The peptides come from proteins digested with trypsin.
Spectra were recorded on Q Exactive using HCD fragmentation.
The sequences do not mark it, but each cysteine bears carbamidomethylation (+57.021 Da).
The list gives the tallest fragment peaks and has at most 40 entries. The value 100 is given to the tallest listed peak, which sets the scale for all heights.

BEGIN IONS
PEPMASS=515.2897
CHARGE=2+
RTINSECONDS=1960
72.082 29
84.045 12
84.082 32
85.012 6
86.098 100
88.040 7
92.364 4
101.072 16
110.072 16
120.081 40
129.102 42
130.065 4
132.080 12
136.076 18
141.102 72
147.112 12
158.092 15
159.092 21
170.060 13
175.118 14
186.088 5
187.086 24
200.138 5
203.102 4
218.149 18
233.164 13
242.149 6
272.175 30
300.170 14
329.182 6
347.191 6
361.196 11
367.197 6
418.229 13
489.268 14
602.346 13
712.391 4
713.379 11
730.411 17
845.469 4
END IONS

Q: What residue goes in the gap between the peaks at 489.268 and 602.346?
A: The residue matching the gap of 113.078 is leucine or isoleucine (L/I), residue mass 113.084.

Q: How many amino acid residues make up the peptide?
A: 9 residues long.

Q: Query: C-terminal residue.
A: Lysine, K.

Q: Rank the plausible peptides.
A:
* LWQIAAEAK - almost certain, 98%

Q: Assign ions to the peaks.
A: imm L/I at 86.098; y(1)-H2O at 129.102; imm K-NH3 at 84.082; a(2) at 272.175; imm W at 159.092; y(2) at 218.149; y(7) at 730.411; imm Q at 101.072; y(5) at 489.268; b(2) at 300.170; y(4) at 418.229; y(6) at 602.346; imm E-H2O at 84.045; y(1) at 147.112; y(7)-NH3 at 713.379; y(3) at 347.191; y(3)-H2O at 329.182; y(2)-H2O at 200.138; y(7)-H2O at 712.391

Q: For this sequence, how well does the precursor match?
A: Theoretical m/z 515.2900; mass error -0.6 ppm.

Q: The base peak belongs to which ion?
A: That's imm L/I at m/z 86.098, in other words the immonium ion of leucine or isoleucine.

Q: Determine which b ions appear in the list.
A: b2.

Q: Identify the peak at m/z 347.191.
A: What appears at m/z 347.191 is y(3), namely the last 3 residues (EAK), charge 1+.